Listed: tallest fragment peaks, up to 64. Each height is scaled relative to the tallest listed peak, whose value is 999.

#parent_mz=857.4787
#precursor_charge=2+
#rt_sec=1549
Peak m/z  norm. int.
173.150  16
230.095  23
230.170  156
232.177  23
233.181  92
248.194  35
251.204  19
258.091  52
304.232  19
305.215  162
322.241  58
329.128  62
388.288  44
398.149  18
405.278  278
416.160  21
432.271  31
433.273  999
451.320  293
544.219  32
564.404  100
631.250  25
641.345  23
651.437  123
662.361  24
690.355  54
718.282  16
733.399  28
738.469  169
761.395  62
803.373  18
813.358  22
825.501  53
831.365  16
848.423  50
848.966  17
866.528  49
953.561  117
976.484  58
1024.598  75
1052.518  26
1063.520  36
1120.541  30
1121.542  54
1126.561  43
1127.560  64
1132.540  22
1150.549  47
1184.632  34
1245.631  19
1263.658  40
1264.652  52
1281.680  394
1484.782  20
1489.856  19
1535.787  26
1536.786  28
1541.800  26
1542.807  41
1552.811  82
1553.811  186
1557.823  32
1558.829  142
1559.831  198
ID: (+304.21)-QPC(+57.02)ASQSSLK(+304.21)
Certainty: firm, 99%
PTMs: a TMTpro tag on the N-terminus, carbamidomethylation on C3 and a TMTpro tag on K10
Calculated mass: 1712.9377 Da
Backbone bonds with an ion: 9 of 9
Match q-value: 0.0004
Organism: Homo sapiens
Neutral mass: 1712.943 Da
Ion assignments: int PC(+57.02)-CO (230.095), int PC(+57.02) (258.091), intact tag (305.215), int PC(+57.02)A (329.128), a1 (405.278), int PC(+57.02)AS (416.160), b1 (433.273), y1 (451.320), int PC(+57.02)ASQ (544.219), y2 (564.404), int PC(+57.02)ASQS (631.250), y9²⁺ (641.345), y3 (651.437), a3 (662.361), b3 (690.355), a4 (733.399), y4 (738.469), b4 (761.395), b5 (848.423), parent-NH3²⁺ (848.966), y5 (866.528), y6 (953.561), b6 (976.484), y7 (1024.598), b7 (1063.520), b8-H2O (1132.540), b8 (1150.549), y8 (1184.632), b9-H2O (1245.631), y9-NH3 (1264.652), y9 (1281.680)

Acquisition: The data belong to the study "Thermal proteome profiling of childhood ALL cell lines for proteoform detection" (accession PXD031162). Sample organism: Homo sapiens. Recorded for this sample: material: cells; health: childhood B cell precursor acute lymphoblastic leukemia; extract: soluble protein after heat treatment; fraction: 56. The digesting enzyme was trypsin. Peptides were fragmented with HCD and the spectra were recorded on Q Exactive HF.